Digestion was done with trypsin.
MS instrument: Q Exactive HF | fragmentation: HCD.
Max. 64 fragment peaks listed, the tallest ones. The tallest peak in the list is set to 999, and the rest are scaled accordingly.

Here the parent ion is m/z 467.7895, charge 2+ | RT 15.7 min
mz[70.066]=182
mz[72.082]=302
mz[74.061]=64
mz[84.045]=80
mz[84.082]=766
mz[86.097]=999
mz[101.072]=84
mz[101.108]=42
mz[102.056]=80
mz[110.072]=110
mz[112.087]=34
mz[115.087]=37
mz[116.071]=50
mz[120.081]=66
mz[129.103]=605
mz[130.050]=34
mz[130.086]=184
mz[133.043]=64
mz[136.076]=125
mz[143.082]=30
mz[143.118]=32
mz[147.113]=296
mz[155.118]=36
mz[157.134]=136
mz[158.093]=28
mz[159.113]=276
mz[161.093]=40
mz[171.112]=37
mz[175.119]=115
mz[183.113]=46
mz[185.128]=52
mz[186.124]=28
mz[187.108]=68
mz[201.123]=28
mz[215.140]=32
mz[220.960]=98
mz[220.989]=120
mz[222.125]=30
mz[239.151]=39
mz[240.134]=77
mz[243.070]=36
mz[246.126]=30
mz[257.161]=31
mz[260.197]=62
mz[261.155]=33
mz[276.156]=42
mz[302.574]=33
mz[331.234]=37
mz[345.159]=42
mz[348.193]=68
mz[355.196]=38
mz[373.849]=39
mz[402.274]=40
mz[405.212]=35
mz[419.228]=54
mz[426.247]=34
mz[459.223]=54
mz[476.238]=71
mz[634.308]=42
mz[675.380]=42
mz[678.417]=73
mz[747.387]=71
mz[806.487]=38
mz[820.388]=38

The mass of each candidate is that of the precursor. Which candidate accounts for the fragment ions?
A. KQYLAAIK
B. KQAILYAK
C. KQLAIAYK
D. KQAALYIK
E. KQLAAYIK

A, peptide KQYLAAIK. The b and y ion matches total 8 for A, 4 for B, 4 for C, 6 for D and 6 for E.

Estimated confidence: near certain, 99%
Annotated peaks: immonium Q-NH3 = 84.045, immonium K-NH3 = 84.082, immonium L/I = 86.097, immonium Q = 101.072, a1+ = 101.108, y1-H2O+ = 129.103, y1-NH3+ = 130.086, immonium Y = 136.076, y1+ = 147.113, b2-H2O+ = 239.151, b2-NH3+ = 240.134, b2+ = 257.161, y2+ = 260.197, y3+ = 331.234, int. YLA = 348.193, y4+ = 402.274, int. QYL = 405.212, int. YLAA = 419.228, b6+ = 675.380, y6+ = 678.417, y7+ = 806.487